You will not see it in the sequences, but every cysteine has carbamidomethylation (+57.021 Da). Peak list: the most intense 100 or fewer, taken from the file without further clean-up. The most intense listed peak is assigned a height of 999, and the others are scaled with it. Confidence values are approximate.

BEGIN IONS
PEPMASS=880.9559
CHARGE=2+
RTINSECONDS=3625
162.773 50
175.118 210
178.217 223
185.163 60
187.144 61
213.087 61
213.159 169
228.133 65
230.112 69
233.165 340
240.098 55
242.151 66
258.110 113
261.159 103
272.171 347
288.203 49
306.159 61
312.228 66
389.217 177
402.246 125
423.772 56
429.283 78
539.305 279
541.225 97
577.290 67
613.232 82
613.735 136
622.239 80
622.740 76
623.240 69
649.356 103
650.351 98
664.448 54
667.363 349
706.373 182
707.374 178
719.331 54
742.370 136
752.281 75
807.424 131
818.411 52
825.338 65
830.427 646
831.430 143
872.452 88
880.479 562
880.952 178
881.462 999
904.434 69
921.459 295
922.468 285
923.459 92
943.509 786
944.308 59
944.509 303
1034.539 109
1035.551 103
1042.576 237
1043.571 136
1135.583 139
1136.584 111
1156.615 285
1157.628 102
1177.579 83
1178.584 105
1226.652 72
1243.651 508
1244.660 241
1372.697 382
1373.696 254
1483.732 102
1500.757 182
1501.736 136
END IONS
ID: FLQESNVLYQHNLR - very high
Modifications: none
Formula: C79H121N23O23
Precursor mass error: -1.9 ppm
Explained intensity: 56%
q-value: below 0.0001
Protein match: Signal transducer and activator of transcription 3 (STAT3, P40763)
Species: Homo sapiens
Precursor neutral mass: 1759.897 Da
Order not fixed by the main ion series: none
Interpreted peaks:
m/z 175.118: y1
m/z 185.163: internal VL-CO
m/z 213.159: internal VL
m/z 228.133: internal NL
m/z 230.112: internal QE-CO
m/z 233.165: a2
m/z 240.098: internal QE-H2O
m/z 242.151: internal LQ
m/z 258.110: internal QE
m/z 261.159: b2
m/z 288.203: y2
m/z 389.217: b3
m/z 402.246: y3
m/z 539.305: y4
m/z 667.363: y5
m/z 719.331: b6
m/z 742.370: y12-NH3++
m/z 807.424: y13++
m/z 818.411: b7
m/z 830.427: y6
m/z 831.430: y6 isotope
m/z 872.452: precursor-NH3++
m/z 880.952: precursor++
m/z 943.509: y7
m/z 944.509: y7 isotope
m/z 1042.576: y8
m/z 1043.571: y8 isotope
m/z 1156.615: y9
m/z 1157.628: y9 isotope
m/z 1243.651: y10
m/z 1244.660: y10 isotope
m/z 1372.697: y11
m/z 1373.696: y11 isotope
m/z 1483.732: y12-NH3
m/z 1500.757: y12

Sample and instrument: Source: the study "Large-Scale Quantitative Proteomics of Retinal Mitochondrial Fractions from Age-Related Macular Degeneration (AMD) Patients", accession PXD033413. In terms of species, the sample is from Homo sapiens. Sample conditions: material: retinal pigment epithelium, organelle-enriched fraction; clinical group: early AMD (Minnesota Grading System stage 2). Proteins were subjected to digestion with trypsin. Instrument used: Orbitrap Fusion Lumos.